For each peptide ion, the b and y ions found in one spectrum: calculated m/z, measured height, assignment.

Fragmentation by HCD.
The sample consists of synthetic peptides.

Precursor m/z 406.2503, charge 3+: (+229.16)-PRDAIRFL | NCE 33
132.102 90 y1
279.170 50 y2
299.679 999 b3^2+
335.198 130 b4^2+
391.740 140 b5^2+
435.271 240 y3
469.790 20 b6^2+
548.355 160 y4
598.351 10 b3
619.393 400 y5
734.420 70 y6
782.472 20 b5

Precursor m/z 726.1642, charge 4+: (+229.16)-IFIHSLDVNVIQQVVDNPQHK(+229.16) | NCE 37
257.171 70 y2^2+
321.200 20 y3^2+
343.254 60 b1
369.727 190 y4^2+
370.736 280 b4^2+
376.276 300 y1
414.252 320 b5^2+
426.748 110 y5^2+
470.795 70 b6^2+
484.262 60 y6^2+
490.323 160 b2
513.335 310 y2
528.308 999 b7^2+
533.796 80 y7^2+
577.842 270 b8^2+
583.330 100 y8^2+
603.407 430 b3
634.864 699 b9^2+
641.393 60 y3
647.359 60 y9^2+
684.398 509 b10^2+
711.389 80 y10^2+
738.446 390 y4
740.466 130 b4
740.940 90 b11^2+
767.931 140 y11^2+
804.969 50 b12^2+
817.465 50 y12^2+
827.498 40 b5
852.489 160 y5
868.998 50 b13^2+
874.486 50 y13^2+
967.516 190 y6
981.534 20 y15^2+
1055.609 70 b7
1066.584 160 y7
1154.677 30 b8
1165.653 80 y8
1268.720 50 b9
1293.711 40 y9
1367.788 30 b10
1421.770 30 y10
1480.873 10 b11

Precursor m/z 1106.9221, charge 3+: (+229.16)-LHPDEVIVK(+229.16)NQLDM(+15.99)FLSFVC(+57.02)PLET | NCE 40
120.066 40 y1
249.108 70 y2
343.254 779 b1
346.700 110 b4^2+
362.192 30 y3
411.221 300 b5^2+
459.245 220 y4
460.756 420 b6^2+
480.313 999 b2
517.298 150 b7^2+
619.276 80 y5
692.393 270 b4
745.461 380 b9^2+
802.482 250 b10^2+
821.435 190 b5
866.512 270 b11^2+
920.504 210 b6
923.054 130 b12^2+
980.567 749 b13^2+
1033.588 190 b7
1054.085 180 b14^2+
1127.619 120 b15^2+
1132.656 100 b8
1184.161 40 b16^2+
1227.677 30 b17^2+

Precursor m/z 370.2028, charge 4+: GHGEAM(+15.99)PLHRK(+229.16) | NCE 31
195.088 160 b2
226.598 20 b5^2+
252.109 30 b3
266.692 30 y2^2+
293.862 30 y5^3+
300.116 20 b6^2+
335.222 160 y3^2+
376.276 70 y1
381.152 60 b4
391.764 110 y4^2+
440.290 999 y5^2+
452.189 300 b5
549.326 20 y7^2+
599.224 30 b6

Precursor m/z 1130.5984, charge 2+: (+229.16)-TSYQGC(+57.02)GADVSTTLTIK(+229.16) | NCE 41
331.218 380 b1
376.276 999 y1
418.250 519 b2
489.360 270 y2
581.313 290 b3
590.407 290 y3
703.492 100 y4
709.372 340 b4
766.393 160 b5
804.539 60 y5
905.587 30 y6
926.424 90 b6
983.445 110 b7
992.619 80 y7
1054.483 80 b8
1169.509 260 b9
1268.578 40 b10

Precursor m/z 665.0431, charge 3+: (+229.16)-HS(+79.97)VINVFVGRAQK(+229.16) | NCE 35
366.240 70 y4^2+
367.229 719 b1
376.276 999 y1
394.751 110 y5^2+
430.715 370 b5^2+
444.285 100 y6^2+
480.249 180 b6^2+
504.334 220 y2
517.819 110 y7^2+
567.353 120 y8^2+
575.371 430 y3
624.375 340 y9^2+
680.917 450 y10^2+
730.451 669 y11^2+
731.473 150 y4
746.380 50 b4
788.494 80 y5
813.950 60 y12^2+
887.562 80 y6
1034.631 140 y7
1247.742 110 y9

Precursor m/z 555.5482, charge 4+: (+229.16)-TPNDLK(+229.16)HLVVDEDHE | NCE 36
148.060 30 y1
285.119 150 y2
331.218 90 b1
400.146 60 y3
422.252 470 b7^3+
459.947 240 b8^3+
492.969 150 b9^3+
521.617 20 y11^3+
525.992 40 b10^3+
529.189 40 y4
542.314 40 b3
546.751 20 y9^2+
564.345 999 b6^2+
607.349 30 b12^3+
630.325 20 y14^3+
632.874 230 b7^2+
644.216 80 y5
645.691 190 b13^3+
657.341 220 b4
689.416 30 b8^2+
738.951 20 b9^2+
743.284 130 y6
770.425 20 b5
842.353 130 y7
955.437 40 y8

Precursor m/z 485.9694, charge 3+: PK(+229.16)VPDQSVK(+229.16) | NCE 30
228.163 60 b2^2+
238.176 20 y2^2+
277.697 120 b3^2+
326.223 70 b4^2+
345.721 40 y4^2+
376.276 709 y1
383.737 240 b5^2+
403.234 20 y5^2+
447.766 110 b6^2+
451.761 719 y6^2+
455.318 669 b2
475.344 390 y2
491.282 70 b7^2+
501.295 70 y7^2+
540.816 10 b8^2+
554.386 999 b3
562.376 649 y3
679.924 40 y8^2+
690.435 340 y4
766.466 90 b5
805.462 270 y5
894.525 10 b6
902.514 280 y6

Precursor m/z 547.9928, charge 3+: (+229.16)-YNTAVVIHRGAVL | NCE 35
132.102 140 y1
231.170 60 y2
326.698 110 y6^2+
383.240 70 y7^2+
393.234 120 b1
432.774 40 y8^2+
482.309 20 y9^2+
507.276 200 b2
515.330 400 y5
608.324 629 b3
642.375 30 b9^2+
652.389 699 y6
670.885 20 b10^2+
679.361 999 b4
706.404 210 b11^2+
755.938 50 b12^2+
765.473 629 y7
778.430 619 b5
864.541 460 y8
877.498 190 b6
963.610 180 y9
990.582 20 b7
1034.647 20 y10

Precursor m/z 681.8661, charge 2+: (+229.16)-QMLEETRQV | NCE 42
246.145 90 y2
358.229 969 b1
402.246 130 y3
489.269 779 b2
503.294 639 y4
559.297 170 b7^2+
602.353 579 b3
632.336 999 y5
731.396 749 b4
761.379 150 y6
860.439 500 b5
874.463 190 y7
961.486 140 b6
1005.503 250 y8

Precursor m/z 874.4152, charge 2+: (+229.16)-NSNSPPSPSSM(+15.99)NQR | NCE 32
175.119 125 y1
344.213 250 b1
431.245 125 b2
545.288 375 b3
632.320 999 b4
835.373 125 y7
913.458 375 b7
1116.510 500 y10

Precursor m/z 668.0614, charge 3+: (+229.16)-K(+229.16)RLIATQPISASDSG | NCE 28
163.071 280 y2
278.098 70 y3
365.130 70 y4
436.167 40 y5
485.352 70 b4^2+
520.871 20 b5^2+
523.199 90 y6
571.395 60 b6^2+
635.424 999 b7^2+
683.950 160 b8^2+
733.336 70 y8
740.492 799 b9^2+
784.008 460 b10^2+
819.527 390 b11^2+
863.043 210 b12^2+
920.556 400 b13^2+

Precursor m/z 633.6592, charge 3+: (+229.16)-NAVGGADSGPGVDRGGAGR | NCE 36
175.119 80 y1
232.140 10 y2
287.164 340 y6^2+
344.213 100 b1
344.678 40 y7^2+
360.199 20 y4
415.250 140 b2
417.220 90 y5
471.249 60 y10^2+
499.760 50 y11^2+
514.319 160 b3
543.276 999 y12^2+
571.340 50 b4
573.322 50 y6
600.789 20 y13^2+
636.308 10 y14^2+
664.819 20 y15^2+
693.329 130 y16^2+
699.399 70 b6
741.879 20 b14^2+
742.864 90 y17^2+
770.389 30 b15^2+
778.382 90 y18^2+
814.426 440 b7
834.419 20 b17^2+
862.929 100 b18^2+
901.458 50 b8
958.479 110 b9
1085.545 30 y12
1112.553 20 b11
1211.622 10 b12
1326.649 60 b13
1328.630 10 y15

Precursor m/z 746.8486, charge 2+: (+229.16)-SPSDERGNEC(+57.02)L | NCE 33
132.102 12 y1
292.133 125 y2
317.202 624 b1
451.232 100 b6^2+
479.743 25 b7^2+
501.287 25 b3
536.765 62 b8^2+
588.751 50 y10^2+
592.240 25 y5
601.286 300 b9^2+
616.314 999 b4
681.301 175 b10^2+
745.357 137 b5
748.341 100 y6
877.383 774 y7
1079.442 12 y9
1176.495 362 y10